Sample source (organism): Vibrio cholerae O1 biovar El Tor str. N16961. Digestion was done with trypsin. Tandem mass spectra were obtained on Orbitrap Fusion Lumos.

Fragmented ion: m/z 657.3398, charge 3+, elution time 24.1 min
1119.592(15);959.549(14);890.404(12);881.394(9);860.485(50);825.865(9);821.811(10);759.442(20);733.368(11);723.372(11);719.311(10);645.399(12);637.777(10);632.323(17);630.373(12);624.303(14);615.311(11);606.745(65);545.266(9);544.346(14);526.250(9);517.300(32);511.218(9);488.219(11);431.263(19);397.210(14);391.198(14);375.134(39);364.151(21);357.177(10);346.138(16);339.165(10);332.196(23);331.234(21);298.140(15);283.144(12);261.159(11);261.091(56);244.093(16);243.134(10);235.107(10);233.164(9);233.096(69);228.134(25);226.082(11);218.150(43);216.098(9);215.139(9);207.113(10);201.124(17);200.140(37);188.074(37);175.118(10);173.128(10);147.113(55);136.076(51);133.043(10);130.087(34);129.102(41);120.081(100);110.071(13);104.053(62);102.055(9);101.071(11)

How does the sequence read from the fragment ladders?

Charge 3+ and m/z 657.3398 put the neutral mass of the precursor at 1968.998 Da.

With water plus a proton (19.018) as the starting point, the y ladder from the C-terminus reads:
y1 147.113: +128.095 = K
y2 218.150: +71.037 = A
y3 332.196: +114.046 = N
y4 431.263: +99.067 = V
y5 544.346: +113.083 = L/I
y6 645.399: +101.053 = T
y7 759.442: +114.043 = N
y8 860.485: +101.043 = T
y9 959.549: +99.064 = V
y10 1119.592: +160.043 = C(+57.02)
Step from the last y ion to MH+: 850.41 = an unassigned stretch

The b series is read from the N-terminus and starts from a proton (1.007):
b2 235.107: +234.100 = a mass that would fit A + Y, or F + S, or H + P
b3 364.151: +129.044 = E
b4 511.218: +147.067 = F
b5 624.303: +113.085 = L/I
b6 723.372: +99.069 = V

Across the two ladders, b 723.372 to the complement of y 1119.592: 128.05 = Q

Partial sequence: [234.100]EFLVQC(cam)VTNTLVNAK. L = Leu or Ile.

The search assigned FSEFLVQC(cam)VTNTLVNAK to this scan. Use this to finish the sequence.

- FS: calculated 234.100, observed 234.100
The whole peptide comes to 1968.998 Da, against 1968.998 measured.

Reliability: confident
Peak labels:
101.07,imm. Q
102.06,imm. E
120.08,imm. F
129.10,y1-18
130.09,y1-17
133.04,imm. C(cam)
147.11,y1
200.14,y2-18
201.12,y2-17
207.11,a2
218.15,y2
235.11,b2
332.20,y3
346.14,b3-18
364.15,b3
431.26,y4
511.22,b4
544.35,y5
615.31,y11-18^2
624.30,b5
645.40,y6
723.37,b6
759.44,y7
860.49,y8
959.55,y9
1119.59,y10